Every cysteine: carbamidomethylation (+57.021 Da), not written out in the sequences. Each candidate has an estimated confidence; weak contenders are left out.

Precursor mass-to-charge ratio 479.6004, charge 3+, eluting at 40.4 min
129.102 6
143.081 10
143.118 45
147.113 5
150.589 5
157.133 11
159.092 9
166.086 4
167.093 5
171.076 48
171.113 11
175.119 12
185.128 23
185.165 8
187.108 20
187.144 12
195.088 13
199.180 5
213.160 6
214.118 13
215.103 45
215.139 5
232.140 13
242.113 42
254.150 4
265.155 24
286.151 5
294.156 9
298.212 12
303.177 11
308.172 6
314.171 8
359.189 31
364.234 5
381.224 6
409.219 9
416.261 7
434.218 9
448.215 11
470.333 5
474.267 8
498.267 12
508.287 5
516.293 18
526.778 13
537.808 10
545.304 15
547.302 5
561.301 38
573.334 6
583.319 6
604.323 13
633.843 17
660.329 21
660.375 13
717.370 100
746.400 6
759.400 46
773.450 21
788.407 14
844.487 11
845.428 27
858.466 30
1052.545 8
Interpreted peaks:
ion	m/z
a2+	143.12
b2+	171.11
y1+	175.12
b3-H2O+	254.15
y2-NH3+	286.15
internal-GHV	294.16
y2+	303.18
internal-LGH	308.17
internal-VVD	314.17
internal-TLGH	409.22
y3+	416.26
y8++	498.27
y9++	526.78
y4+	545.30
y10++	583.32
y11++	633.84
y5+	660.33
y6+	759.40
y7+	858.47
y9+	1052.55
Call: GLTLGHVVDEIQR (prob. 0.99)
Modified residues: none | Elemental formula: C62H105N19O20 | Bond coverage: 11 of 12 | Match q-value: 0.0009 | Source protein: Peroxisomal bifunctional enzyme (EHHADH, Q08426) | Residues: 73-85 | Protein's organism: Homo sapiens | Observed mass: 1435.779 Da | Termini: one end was not made by the enzyme | Order taken from the database: G1-L2

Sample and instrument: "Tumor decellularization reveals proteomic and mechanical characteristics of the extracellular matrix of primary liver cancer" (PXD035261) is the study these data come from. The sample analysed here came from Homo sapiens. Digestion was done with trypsin. Fragmentation was carried out by HCD, with Orbitrap Fusion Lumos as the instrument.